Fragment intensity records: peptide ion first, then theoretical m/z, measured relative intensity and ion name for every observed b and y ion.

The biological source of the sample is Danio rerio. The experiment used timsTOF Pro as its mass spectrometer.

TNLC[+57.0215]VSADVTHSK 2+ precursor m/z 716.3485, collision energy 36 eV
216.098=999 "b(2)" / 329.182=963 "b(3)" / 371.204=963 "y(3)" / 571.320=400 "y(5)" / 686.347=454 "y(6)" /
757.384=726 "y(7)" / 844.416=854 "y(8)" / 943.484=345 "y(9)"

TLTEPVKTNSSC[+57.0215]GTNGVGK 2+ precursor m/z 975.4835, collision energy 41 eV
316.187=568 "b(3)" / 360.224=568 "y(4)" / 445.229=372 "b(4)" / 474.267=842 "y(5)" / 575.315=999 "y(6)" /
632.336=607 "y(7)" / 641.350=411 "b(6)" / 769.445=803 "b(7)" / 966.431=215 "y(10)" / 984.536=392 "b(9)" /
1181.521=411 "y(12)"

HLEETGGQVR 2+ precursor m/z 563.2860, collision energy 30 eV
251.150=200 "b(2)" / 274.187=636 "y(2)" / 380.193=164 "b(3)" / 509.235=908 "b(4)" / 516.289=527 "y(5)" /
617.337=781 "y(6)" / 746.379=836 "y(7)" / 852.385=726 "b(8)" / 875.422=999 "y(8)" / 988.506=164 "y(9)"

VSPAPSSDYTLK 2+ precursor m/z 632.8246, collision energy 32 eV
355.198=160 "b(4)" / 361.245=381 "y(3)" / 452.250=313 "b(5)" / 524.308=366 "y(4)" / 726.367=76 "y(6)" /
813.399=480 "y(7)" / 910.452=999 "y(8)" / 981.489=488 "y(9)" / 1078.542=343 "y(10)" / 1165.573=92 "y(11)"

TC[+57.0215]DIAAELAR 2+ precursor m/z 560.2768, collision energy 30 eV
262.086=976 "b(2)" / 359.240=639 "y(3)" / 377.113=441 "b(3)" / 488.283=232 "y(4)" / 490.197=779 "b(4)" /
559.320=999 "y(5)" / 630.357=244 "y(6)" / 743.441=290 "y(7)" / 858.468=465 "y(8)"

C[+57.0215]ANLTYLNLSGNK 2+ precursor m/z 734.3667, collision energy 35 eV
232.075=150 "b(2)" / 318.177=428 "y(3)" / 346.118=614 "b(3)" / 405.209=342 "y(4)" / 459.202=492 "b(4)" /
518.293=321 "y(5)" / 560.250=150 "b(5)" / 632.336=592 "y(6)" / 723.313=150 "b(6)" / 745.420=428 "y(7)" /
836.397=157 "b(7)" / 908.484=564 "y(8)" / 950.440=200 "b(8)" / 1009.531=999 "y(9)" / 1063.524=71 "b(9)" /
1122.615=214 "y(10)" / 1236.658=243 "y(11)"

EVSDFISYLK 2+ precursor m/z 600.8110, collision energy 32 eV
229.118=391 "b(2)" / 260.197=599 "y(2)" / 316.150=382 "b(3)" / 423.260=695 "y(3)" / 431.177=348 "b(4)" /
510.292=348 "y(4)" / 578.246=356 "b(5)" / 623.376=174 "y(5)" / 770.445=999 "y(6)" / 778.362=348 "b(7)" /
885.472=452 "y(7)" / 972.504=530 "y(8)" / 1071.572=348 "y(9)"

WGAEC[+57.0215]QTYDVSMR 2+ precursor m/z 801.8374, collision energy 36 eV
244.108=409 "b(2)" / 306.159=160 "y(2)" / 315.145=228 "b(3)" / 393.191=917 "y(3)" / 444.188=280 "b(4)" /
492.260=590 "y(4)" / 604.218=201 "b(5)" / 607.287=682 "y(5)" / 732.277=143 "b(6)" / 770.350=484 "y(6)" /
833.325=218 "b(7)" / 871.398=999 "y(7)" / 996.388=239 "b(8)" / 999.456=464 "y(8)" / 1111.415=164 "b(9)" /
1159.487=324 "y(9)" / 1210.483=72 "b(10)" / 1288.530=167 "y(10)" / 1297.515=92 "b(11)" / 1359.567=170 "y(11)" /
1416.588=119 "y(12)"